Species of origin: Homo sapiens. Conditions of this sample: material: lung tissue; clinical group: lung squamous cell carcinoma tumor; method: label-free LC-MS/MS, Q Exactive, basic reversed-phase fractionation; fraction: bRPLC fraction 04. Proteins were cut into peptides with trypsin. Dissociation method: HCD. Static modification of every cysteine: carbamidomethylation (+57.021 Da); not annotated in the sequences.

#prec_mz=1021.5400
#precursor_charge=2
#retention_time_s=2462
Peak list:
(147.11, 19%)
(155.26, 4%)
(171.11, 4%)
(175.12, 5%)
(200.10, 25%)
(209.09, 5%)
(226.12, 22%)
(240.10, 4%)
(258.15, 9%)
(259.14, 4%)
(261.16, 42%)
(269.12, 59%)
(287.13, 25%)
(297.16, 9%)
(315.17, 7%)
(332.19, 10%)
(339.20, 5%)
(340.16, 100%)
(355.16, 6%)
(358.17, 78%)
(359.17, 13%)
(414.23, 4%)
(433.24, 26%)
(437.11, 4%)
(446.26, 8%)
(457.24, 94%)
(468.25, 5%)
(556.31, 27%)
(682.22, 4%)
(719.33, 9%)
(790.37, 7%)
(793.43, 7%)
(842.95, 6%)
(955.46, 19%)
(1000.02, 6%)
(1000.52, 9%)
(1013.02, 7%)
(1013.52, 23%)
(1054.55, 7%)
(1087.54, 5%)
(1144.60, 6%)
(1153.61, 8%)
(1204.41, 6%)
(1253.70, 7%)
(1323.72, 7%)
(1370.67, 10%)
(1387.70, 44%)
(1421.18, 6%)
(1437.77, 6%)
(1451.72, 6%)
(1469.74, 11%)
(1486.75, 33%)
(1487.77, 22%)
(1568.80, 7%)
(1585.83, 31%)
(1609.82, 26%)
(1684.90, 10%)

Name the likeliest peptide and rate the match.
(carb)-GVSAVVVGADRVVANGDTANK (99%)

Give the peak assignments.
340.16	b4-H2O
457.24	b5
358.17	b4
269.12	b3-H2O
1387.70	y14
261.16	y2
1486.75	y15
1585.83	y16
556.31	b6
433.24	y4
1609.82	b17
287.13	b3
200.10	b2
147.11	y1
1469.74	y15-NH3
1684.90	y17
1370.67	y14-NH3
332.19	y3
258.15	int(VSA)
719.33	y7
1054.55	b11
1568.80	y16-NH3
790.37	y8
793.43	y16^2+
1323.72	b14
1013.02	p-NH3^2+
315.17	y3-NH3
1437.77	b15
842.95	y17^2+
1144.60	y11
171.11	int(AV)
259.14	a3

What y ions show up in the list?
y1, y2, y3, y4, y7, y8, y11, y14, y15, y16 and y17.

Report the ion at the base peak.
Ion b4-H2O is the peak at m/z 340.16: the first 4 residues (GVSA), charge 1+ after loss of water.

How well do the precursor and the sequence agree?
Against the calculated m/z of 1021.5349, the error is +5.0 ppm.